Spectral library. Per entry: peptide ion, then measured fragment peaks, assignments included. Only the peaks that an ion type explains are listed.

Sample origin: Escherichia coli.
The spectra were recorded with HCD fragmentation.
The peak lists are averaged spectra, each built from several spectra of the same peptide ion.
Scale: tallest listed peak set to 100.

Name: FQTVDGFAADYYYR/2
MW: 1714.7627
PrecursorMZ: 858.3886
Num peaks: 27
120.08 100 imm(F)
136.08 55 imm(Y)
158.09 8 y1-NH3
173.13 11 int TV-CO
175.12 34 y1
187.07 3 int AD
201.12 9 int TV
212.10 5 int QT-H2O
219.11 3 int FA
230.11 3 int QT
258.11 5 int AAD
259.11 13 b2-NH3
276.13 33 b2
299.14 5 int YY-CO
320.13 5 int DGF
321.16 7 y2-NH3
327.13 5 int YY
329.18 4 int QTV
359.17 15 b3-H2O
377.18 5 b3
664.31 25 y4
779.34 5 y5
850.37 5 y6
921.41 10 y7
1125.50 16 y9
1240.52 13 y10
1440.64 9 y12
Match confidence: 99%